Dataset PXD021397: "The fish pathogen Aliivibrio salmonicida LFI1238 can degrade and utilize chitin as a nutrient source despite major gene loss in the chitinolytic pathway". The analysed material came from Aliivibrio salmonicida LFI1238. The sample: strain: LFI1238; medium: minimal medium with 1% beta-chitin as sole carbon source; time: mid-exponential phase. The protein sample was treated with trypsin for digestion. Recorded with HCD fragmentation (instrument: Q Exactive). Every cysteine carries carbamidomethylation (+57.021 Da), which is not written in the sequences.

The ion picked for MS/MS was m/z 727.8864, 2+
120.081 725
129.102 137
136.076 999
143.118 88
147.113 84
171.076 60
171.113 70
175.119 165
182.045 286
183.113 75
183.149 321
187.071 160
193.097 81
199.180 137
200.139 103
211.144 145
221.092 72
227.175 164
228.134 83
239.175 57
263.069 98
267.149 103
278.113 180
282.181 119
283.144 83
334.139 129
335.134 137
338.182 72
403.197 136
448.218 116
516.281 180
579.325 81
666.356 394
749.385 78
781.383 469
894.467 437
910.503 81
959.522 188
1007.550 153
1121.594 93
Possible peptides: {"LGYNLLDSGAIYR": 0.99}
Modified residues: none
Molecular formula: C66H103N17O20
Share of listed intensity explained: 56%
Backbone bonds with an ion: 9 of 12
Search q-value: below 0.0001
From protein: Cytidylate kinase (cmk, B6EIX9)
Location: 29-41
Taxon: Aliivibrio salmonicida
Stretches of unproven order: L1-G2, G9-I11
Annotation: 136.076: imm(Y) | 143.118: a2 | 171.113: b2 | 175.119: y1 | 193.097: int. GY-CO | 199.180: int. LL-CO | 200.139: int. NL-CO | 221.092: int. GY | 227.175: int. LL | 228.134: int. NL | 278.113: int. YN | 335.134: int. GYN | 338.182: y2 | 448.218: b4 | 579.325: y5 | 666.356: y6 | 781.383: y7 | 894.467: y8 | 1007.550: y9 | 1121.594: y10